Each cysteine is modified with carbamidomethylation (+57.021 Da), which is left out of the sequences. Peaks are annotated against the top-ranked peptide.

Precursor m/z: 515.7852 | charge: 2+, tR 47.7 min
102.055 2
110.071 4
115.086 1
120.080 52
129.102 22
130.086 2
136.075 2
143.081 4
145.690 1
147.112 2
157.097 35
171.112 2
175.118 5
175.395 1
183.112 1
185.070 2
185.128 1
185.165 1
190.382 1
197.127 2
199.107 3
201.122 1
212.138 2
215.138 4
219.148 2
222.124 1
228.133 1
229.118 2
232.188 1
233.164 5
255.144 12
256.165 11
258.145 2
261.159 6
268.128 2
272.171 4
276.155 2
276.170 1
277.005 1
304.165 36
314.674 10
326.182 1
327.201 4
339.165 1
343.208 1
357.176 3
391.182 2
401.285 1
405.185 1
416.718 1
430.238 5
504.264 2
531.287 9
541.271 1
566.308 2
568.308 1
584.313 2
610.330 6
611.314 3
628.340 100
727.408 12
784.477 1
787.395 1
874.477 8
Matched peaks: y1 = 175.12 | y2 = 272.17 | y3 = 343.21 | y4 = 430.24 | y5 = 531.29 | y6 = 628.34 | y6++ = 314.67 | y7 = 727.41 | y8 = 874.48 | b1 = 157.10 | b2 = 304.17 | y2-NH3 = 255.14 | y3-NH3 = 326.18 | y6-H2O = 610.33 | y6-NH3 = 611.31 | a1 = 129.10 | a2 = 276.17 | int. PT-CO = 171.11 | int. VP = 197.13 | int. PT = 199.11 | int. PTSA = 357.18 | immonium F = 120.08
Top candidate: (carb)-LFVPTSAPR
Conf.: very strong
PTMs: carbamylation on the N-terminus; Elemental formula: C47H75N13O13; Error: -4.7 ppm; Explained intensity: 79%; Backbone bonds with an ion: 8 of 8; Protein match: Endoplasmin (HSP90B1, P14625); Residues: 387-395; Organism: Homo sapiens

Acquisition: This one is from Homo sapiens. Sample details: clinical group: histologically normal; time: adult; material: liver; extract: basic reversed-phase peptide fractionation; method: basic reversed-phase fractionation, LTQ Orbitrap Velos; fraction: 17. Tandem mass spectra were obtained by HCD.